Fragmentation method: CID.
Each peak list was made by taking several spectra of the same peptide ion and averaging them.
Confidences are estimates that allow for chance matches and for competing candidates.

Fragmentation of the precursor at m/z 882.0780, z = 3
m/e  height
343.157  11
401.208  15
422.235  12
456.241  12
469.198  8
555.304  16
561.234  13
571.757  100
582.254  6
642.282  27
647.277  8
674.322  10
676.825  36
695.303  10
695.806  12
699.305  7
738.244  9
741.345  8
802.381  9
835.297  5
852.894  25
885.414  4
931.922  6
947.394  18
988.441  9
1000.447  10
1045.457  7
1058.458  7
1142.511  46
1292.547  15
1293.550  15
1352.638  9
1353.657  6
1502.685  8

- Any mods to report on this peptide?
  Yep: carbamidomethylation on C20.

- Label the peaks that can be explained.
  {"401.21": "y3 +PER", "561.23": "y4 +C[Carbamidomethyl]", "674.32": "y5 +I", "802.38": "y6 +Q", "988.44": "y8 +GE", "1045.46": "y9 +G", "1142.51": "y10 +P", "571.76": "y10++", "1352.64": "y12 +PL", "676.83": "y12++", "741.35": "y13++ +E", "343.16": "b3 +NEV", "456.24": "b4 +L", "555.30": "b5 +V", "885.41": "b8 +DNT", "1000.45": "b9 +D", "1292.55": "b11 +YE", "1502.69": "b13 +PL", "422.24": "int(PLPGG)", "469.20": "int(PGGEQ)", "1293.55": "b11 isotope", "1353.66": "y12 isotope"}

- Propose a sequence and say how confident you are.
  NEVLVDNTDYEPLPGGEQIC[Carbamidomethyl]PER
Certainty: 99%

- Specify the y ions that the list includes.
  y3, y4, y5, y6, y8, y9, y10, y12 and y13.